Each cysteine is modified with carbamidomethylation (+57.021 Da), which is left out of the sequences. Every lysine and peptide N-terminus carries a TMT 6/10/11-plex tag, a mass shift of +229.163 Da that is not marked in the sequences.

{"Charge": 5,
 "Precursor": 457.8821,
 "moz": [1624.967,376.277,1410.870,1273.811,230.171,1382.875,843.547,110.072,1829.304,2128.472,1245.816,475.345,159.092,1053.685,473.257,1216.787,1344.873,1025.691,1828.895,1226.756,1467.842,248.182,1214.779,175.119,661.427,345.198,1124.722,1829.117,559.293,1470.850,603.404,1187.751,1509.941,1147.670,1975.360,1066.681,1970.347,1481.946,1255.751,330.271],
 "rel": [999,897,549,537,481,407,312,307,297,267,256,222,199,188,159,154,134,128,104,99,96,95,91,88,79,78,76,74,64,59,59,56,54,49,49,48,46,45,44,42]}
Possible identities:
  DVDKKHVDWVK (99%)
Mods: only the fixed ones | Elemental formula: C94[13C]16H177N21[15N]4O26 | Backbone bonds with an ion: 8 of 10 | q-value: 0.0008 | Source protein: Adenylyl cyclase-associated protein 1 (CAP1, Q01518) | Residues: 174-184 | Protein's organism: Homo sapiens | Stretches of unproven order: V2-D3
Fragment assignments: {"376.277": "y1", "475.345": "y2", "661.427": "y3", "345.198": "b1", "559.293": "b3", "1273.811": "b5", "1410.870": "b6", "1509.941": "b7", "1624.967": "b8", "1245.816": "a5", "1382.875": "a6", "1481.946": "a7", "110.072": "immonium H", "159.092": "immonium W", "230.171": "tag ion"}

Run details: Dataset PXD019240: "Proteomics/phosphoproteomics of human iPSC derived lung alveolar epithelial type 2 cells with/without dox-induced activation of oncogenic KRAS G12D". This one is from Homo sapiens. Experimental condition: strain: iPSC line with NKX2-1 GFP and SFTPC tdTomato reporters; material: iPSC-derived alveolar epithelial type 2 cells; genotype: doxycycline-inducible KRAS G12D in AAVS1; extract: whole proteome; tmt mix: doxycycline vs vehicle. For digestion, trypsin was used. For these measurements the instrument was Q Exactive HF-X. Where isotope peaks gave a fragment's charge, it was converted to its singly charged m/z.